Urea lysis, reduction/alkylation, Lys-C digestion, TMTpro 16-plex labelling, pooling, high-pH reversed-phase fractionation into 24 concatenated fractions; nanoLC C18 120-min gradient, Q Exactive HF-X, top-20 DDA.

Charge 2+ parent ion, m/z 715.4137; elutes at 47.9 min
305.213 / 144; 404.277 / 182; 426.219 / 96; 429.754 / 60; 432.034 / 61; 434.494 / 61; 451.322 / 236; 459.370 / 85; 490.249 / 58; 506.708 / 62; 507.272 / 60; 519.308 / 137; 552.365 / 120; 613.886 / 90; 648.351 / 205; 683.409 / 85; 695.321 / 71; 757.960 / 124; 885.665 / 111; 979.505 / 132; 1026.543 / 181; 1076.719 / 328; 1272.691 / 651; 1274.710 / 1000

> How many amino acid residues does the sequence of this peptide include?
A total of 7 residues.

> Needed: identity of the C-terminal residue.
Lysine, i.e. K.

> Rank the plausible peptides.
1. (tmtpro)-VDEVMTK(tmtpro), 99%

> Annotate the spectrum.
mz,ion
305.213,intact tag
404.277,b1
451.322,y1
519.308,b2
552.365,y2
648.351,b3
683.409,y3
979.505,b6
1026.543,y6